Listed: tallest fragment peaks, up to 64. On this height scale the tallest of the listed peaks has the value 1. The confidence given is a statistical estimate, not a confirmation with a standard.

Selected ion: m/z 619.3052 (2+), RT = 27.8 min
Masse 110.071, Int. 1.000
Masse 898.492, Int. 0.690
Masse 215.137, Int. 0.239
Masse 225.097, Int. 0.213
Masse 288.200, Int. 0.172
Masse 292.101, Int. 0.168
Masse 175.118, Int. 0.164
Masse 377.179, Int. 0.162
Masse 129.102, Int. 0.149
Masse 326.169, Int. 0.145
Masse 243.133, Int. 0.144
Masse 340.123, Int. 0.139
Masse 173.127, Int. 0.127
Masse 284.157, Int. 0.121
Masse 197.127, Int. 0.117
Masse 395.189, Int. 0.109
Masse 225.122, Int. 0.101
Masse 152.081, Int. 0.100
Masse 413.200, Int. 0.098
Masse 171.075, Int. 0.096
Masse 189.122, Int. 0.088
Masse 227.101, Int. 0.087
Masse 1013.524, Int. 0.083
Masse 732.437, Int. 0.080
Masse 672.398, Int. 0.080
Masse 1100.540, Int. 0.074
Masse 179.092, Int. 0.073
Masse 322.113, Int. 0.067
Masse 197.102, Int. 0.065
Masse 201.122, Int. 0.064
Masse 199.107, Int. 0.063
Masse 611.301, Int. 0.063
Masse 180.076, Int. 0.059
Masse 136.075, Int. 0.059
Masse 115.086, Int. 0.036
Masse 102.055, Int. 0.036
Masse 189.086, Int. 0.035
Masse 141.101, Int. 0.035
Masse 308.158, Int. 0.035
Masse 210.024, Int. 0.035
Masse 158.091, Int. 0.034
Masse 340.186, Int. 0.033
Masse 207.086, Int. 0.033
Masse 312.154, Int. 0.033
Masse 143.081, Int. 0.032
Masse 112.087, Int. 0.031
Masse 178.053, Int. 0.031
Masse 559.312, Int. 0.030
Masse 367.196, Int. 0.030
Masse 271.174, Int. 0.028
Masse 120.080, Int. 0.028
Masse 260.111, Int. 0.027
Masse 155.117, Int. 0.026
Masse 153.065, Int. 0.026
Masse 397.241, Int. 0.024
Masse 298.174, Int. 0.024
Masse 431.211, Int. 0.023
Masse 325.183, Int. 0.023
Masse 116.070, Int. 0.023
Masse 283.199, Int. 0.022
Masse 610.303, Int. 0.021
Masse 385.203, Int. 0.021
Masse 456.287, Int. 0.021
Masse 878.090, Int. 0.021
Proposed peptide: HSDPELAAELR (confidence 90%)
Molecular formula: C52H84N16O19 | Calculated mass: 1236.6099 Da | Error: -11.3 ppm | Matched intensity: 62% | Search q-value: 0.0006 | Observed mass: 1236.596 Da
Peak annotations:
Masse 110.071, Int. 1.000 = immonium H
Masse 898.492, Int. 0.690 = y8
Masse 215.137, Int. 0.239 = int(EL-28)
Masse 225.097, Int. 0.213 = b2
Masse 288.200, Int. 0.172 = y2
Masse 292.101, Int. 0.168 = ?
Masse 175.118, Int. 0.164 = y1
Masse 377.179, Int. 0.162 = ?
Masse 129.102, Int. 0.149 = ?
Masse 326.169, Int. 0.145 = ?
Masse 243.133, Int. 0.144 = int(EL)
Masse 340.123, Int. 0.139 = b3
Masse 173.127, Int. 0.127 = ?
Masse 284.157, Int. 0.121 = ?
Masse 197.127, Int. 0.117 = ?
Masse 395.189, Int. 0.109 = ?
Masse 225.122, Int. 0.101 = int(EL-18)
Masse 152.081, Int. 0.100 = ?
Masse 413.200, Int. 0.098 = ?
Masse 171.075, Int. 0.096 = ?
Masse 189.122, Int. 0.088 = ?
Masse 227.101, Int. 0.087 = int(PE)
Masse 1013.524, Int. 0.083 = y9
Masse 732.437, Int. 0.080 = ?
Masse 672.398, Int. 0.080 = y6
Masse 1100.540, Int. 0.074 = y10
Masse 179.092, Int. 0.073 = ?
Masse 322.113, Int. 0.067 = b3-18
Masse 197.102, Int. 0.065 = a2
Masse 201.122, Int. 0.064 = ?
Masse 199.107, Int. 0.063 = int(PE-28)
Masse 611.301, Int. 0.063 = int(PELAAE)
Masse 180.076, Int. 0.059 = ?
Masse 136.075, Int. 0.059 = ?
Masse 115.086, Int. 0.036 = int(AA-28)
Masse 102.055, Int. 0.036 = immonium E
Masse 189.086, Int. 0.035 = ?
Masse 141.101, Int. 0.035 = ?
Masse 308.158, Int. 0.035 = ?
Masse 210.024, Int. 0.035 = ?
Masse 158.091, Int. 0.034 = y1-17
Masse 340.186, Int. 0.033 = int(PEL)
Masse 207.086, Int. 0.033 = b2-18
Masse 312.154, Int. 0.033 = ?
Masse 143.081, Int. 0.032 = int(AA)
Masse 112.087, Int. 0.031 = immonium R-17
Masse 178.053, Int. 0.031 = ?
Masse 559.312, Int. 0.030 = y5
Masse 367.196, Int. 0.030 = ?
Masse 271.174, Int. 0.028 = y2-17
Masse 120.080, Int. 0.028 = ?
Masse 260.111, Int. 0.027 = ?
Masse 155.117, Int. 0.026 = ?
Masse 153.065, Int. 0.026 = ?
Masse 397.241, Int. 0.024 = ?
Masse 298.174, Int. 0.024 = ?
Masse 431.211, Int. 0.023 = ?
Masse 325.183, Int. 0.023 = ?
Masse 116.070, Int. 0.023 = ?
Masse 283.199, Int. 0.022 = ?
Masse 610.303, Int. 0.021 = parent-18^2
Masse 385.203, Int. 0.021 = int(ELAA)
Masse 456.287, Int. 0.021 = ?
Masse 878.090, Int. 0.021 = ?

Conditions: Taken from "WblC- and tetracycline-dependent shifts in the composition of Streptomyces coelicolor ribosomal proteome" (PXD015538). This one is from Streptomyces coelicolor A3(2). Experimental condition: strain: A3(2); material: 70S ribosome fraction; genotype: wild type; treatment: untreated. Enzyme: trypsin. Precursors were fragmented using HCD; instrument: Q Exactive.